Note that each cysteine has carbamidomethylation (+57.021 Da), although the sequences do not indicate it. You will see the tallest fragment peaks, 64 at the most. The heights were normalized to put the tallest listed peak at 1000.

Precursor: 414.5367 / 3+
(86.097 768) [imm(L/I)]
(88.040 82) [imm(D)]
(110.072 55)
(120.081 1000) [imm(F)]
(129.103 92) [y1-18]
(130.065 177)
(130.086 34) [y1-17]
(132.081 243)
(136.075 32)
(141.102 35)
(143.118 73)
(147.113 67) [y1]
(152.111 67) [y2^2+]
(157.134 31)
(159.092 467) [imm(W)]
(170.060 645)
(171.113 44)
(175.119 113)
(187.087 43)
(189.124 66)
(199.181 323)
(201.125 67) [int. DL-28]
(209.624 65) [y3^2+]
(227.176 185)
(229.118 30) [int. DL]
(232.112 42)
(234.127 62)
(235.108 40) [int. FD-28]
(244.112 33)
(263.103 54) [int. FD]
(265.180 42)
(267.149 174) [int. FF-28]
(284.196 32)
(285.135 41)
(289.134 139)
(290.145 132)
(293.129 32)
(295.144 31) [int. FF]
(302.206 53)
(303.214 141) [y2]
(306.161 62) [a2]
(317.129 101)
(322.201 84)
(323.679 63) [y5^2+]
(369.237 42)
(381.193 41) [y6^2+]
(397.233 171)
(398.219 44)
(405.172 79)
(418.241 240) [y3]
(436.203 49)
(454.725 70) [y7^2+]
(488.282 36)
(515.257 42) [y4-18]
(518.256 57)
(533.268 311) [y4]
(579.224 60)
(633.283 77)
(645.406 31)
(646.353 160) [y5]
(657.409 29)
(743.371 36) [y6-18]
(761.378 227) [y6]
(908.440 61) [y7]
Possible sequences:
- WFFDLDDRK (0.99)
Modified residues: none | Precursor mass error: +0.5 ppm | Matched intensity: 56% | Bond coverage: 7 of 8 | Residues whose order the peaks leave open: W1-F2

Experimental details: The sample was prepared from Trichuris suis. The protease used was trypsin. Tandem mass spectra were obtained on Q Exactive.